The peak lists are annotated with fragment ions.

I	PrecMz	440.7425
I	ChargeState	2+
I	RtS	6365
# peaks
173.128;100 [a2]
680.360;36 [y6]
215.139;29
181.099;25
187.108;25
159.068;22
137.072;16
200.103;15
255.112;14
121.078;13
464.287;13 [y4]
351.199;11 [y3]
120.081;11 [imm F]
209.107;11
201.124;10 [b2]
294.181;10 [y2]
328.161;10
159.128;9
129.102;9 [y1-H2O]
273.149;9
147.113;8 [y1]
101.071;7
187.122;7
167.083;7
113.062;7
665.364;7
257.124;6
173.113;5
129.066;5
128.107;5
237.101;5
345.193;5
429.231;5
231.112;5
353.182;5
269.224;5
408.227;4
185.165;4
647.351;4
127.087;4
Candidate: SLSELGFK 98%
Chemical formula: C40H65N9O13 | Calculated monoisotopic mass: 879.4702 Da | Bond coverage: 5 of 7 | Source protein: Rhodanese domain-containing protein (LOC112280635, A9SZ30) | Protein positions: 355-362

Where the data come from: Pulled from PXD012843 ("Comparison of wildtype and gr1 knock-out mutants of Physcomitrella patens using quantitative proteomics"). The sample material stems from Physcomitrium patens. The sample: material: protonema; treatment: high light; time: 1 h; mixed genotypes: wild type background (plastid roGFP2 sensor line) and gr1 knockout. Protein cleavage by trypsin. Spectra were acquired by HCD fragmentation; the instrument was Q Exactive.